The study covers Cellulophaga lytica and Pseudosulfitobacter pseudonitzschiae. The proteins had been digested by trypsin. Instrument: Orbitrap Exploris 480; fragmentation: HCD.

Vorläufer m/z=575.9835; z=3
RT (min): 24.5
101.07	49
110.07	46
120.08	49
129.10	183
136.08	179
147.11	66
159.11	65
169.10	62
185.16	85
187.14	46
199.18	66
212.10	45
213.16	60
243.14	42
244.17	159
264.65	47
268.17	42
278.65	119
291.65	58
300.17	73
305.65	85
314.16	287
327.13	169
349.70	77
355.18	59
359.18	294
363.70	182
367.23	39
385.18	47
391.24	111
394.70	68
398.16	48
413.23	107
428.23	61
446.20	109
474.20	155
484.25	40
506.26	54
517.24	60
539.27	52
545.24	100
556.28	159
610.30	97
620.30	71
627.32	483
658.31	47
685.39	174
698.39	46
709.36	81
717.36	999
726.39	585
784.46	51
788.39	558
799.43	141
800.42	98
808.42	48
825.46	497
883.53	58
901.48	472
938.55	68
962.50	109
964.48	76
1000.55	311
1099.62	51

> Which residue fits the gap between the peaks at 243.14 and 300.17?
Measured gap 57.03 versus residue mass 57.02: a match to glycine (G).

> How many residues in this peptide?
The peptide has 16 residues.

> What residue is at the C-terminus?
That is lysine (K).

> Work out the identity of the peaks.
147.11 (y1+ +K), 244.17 (y2+ +P), 391.24 (y3+ +F), 506.26 (y4+ +D), 620.30 (y5+ +N), 717.36 (y6+ +P), 359.18 (y6++), 788.39 (y7+ +A), 394.70 (y7++), 901.48 (y8+ +I), 1000.55 (y9+ +V), 1099.62 (y10+ +V), 243.14 (b2+ +NK), 300.17 (b3+ +G), 428.23 (b4+ +Q), 556.28 (b5+ +Q), 278.65 (b5++), 627.32 (b6+ +A), 314.16 (b6++), 726.39 (b7+ +V), 363.70 (b7++), 825.46 (b8+ +V), 413.23 (b8++), 938.55 (b9+ +I), 129.10 (y1-H2O+), 610.30 (b6-NH3+), 305.65 (b6-NH3++), 709.36 (b7-NH3+), 355.18 (b7-NH3++), 169.10 (AP internal), 185.16 (VI-CO internal), 212.10 (PN internal), 213.16 (VI internal), 327.13 (PND internal), 474.20 (PNDF internal), 101.07 (imm(Q)), 120.08 (imm(F))

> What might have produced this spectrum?
NKGQQAVVIAPNDFPK (high, 99%)